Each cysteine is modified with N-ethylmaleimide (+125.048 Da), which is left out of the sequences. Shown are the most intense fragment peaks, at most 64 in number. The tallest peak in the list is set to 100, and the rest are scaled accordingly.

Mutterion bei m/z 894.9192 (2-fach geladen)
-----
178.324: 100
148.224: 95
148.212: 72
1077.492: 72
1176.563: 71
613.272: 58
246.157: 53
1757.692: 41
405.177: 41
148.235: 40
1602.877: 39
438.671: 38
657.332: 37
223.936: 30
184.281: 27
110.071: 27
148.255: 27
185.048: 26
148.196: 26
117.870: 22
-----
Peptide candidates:
* ADFAAHVNAMSAEIDAR | 0.90
PTMs: none
Formula: C75H117N23O26S
Monoisotopic mass: 1787.8261 Da
Matched intensity: 34%
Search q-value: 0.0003
Neutral mass: 1787.824 Da
Residues whose order the peaks leave open: A1-A4, A5-H6, N8-D15, A16-R17
Peaks accounted for: y2 at 246.157, y10 at 1077.492, y11 at 1176.563, b4 at 405.177, b6 at 613.272, imm. H at 110.071

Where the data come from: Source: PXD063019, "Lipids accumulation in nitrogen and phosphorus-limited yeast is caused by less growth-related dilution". Species listed for the study: Yarrowia lipolytica and Rhodotorula toruloides. The sample: strain: IFO0880; material: cells; method: label-free data-dependent acquisition, Orbitrap Fusion Lumos. Proteins were proteolysed with trypsin. Fragmentation = HCD.